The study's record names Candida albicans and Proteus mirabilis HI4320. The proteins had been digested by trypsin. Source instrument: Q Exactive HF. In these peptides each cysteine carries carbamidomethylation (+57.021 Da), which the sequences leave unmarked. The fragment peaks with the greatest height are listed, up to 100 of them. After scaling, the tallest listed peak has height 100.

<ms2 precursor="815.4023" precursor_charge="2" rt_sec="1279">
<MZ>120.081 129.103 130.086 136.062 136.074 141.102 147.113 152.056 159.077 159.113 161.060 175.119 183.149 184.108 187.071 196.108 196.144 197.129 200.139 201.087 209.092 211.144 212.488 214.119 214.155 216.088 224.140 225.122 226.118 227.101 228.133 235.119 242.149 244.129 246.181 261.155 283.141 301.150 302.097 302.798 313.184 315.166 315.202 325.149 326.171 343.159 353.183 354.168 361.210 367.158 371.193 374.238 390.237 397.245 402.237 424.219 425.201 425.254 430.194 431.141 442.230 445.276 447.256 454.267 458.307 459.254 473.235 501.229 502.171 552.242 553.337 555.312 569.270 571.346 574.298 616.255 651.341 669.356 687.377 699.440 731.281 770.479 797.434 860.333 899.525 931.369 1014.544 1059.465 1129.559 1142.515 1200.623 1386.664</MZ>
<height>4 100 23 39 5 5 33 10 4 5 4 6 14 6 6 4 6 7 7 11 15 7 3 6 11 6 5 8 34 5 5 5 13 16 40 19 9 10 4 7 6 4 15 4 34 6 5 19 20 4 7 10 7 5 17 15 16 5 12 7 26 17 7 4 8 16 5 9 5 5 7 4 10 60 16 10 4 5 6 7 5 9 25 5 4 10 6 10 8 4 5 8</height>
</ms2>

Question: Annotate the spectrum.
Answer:
* 147.113 = y1 +K
* 246.181 = y2 +V
* 361.210 = y3 +D
* 571.346 = y5 +PI
* 699.440 = y6 +K
* 770.479 = y7 +A
* 899.525 = y8 +E
* 1014.544 = y9 +D
* 1129.559 = y10 +D
* 1200.623 = y11 +A
* 1386.664 = y13 +GE
* 244.129 = b2 +DK
* 301.150 = b3 +G
* 430.194 = b4 +E
* 501.229 = b5 +A
* 616.255 = b6 +D
* 731.281 = b7 +D
* 860.333 = b8 +E
* 931.369 = b9 +A
* 1059.465 = b10 +K
* 129.103 = y1-H2O
* 130.086 = y1-NH3
* 553.337 = y5-H2O
* 226.118 = b2-H2O
* 227.101 = b2-NH3
* 283.141 = b3-H2O
* 473.235 = a5
* 302.097 = internal-ADD
* 315.166 = internal-KGE
* 326.171 = internal-PID
* 431.141 = internal-EADD
* 454.267 = internal-KPID

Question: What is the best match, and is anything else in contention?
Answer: DKGEADDEAKPIDVK 99%

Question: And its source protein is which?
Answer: NADH-quinone oxidoreductase subunit I (nuoI, B4EZC3, Proteus mirabilis), residues 162 to 176.

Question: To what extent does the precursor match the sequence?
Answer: Computed m/z 815.4019, giving +0.4 ppm error.

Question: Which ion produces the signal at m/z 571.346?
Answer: That peak, m/z 571.346, is y5: the last 5 residues (PIDVK), charge 1+.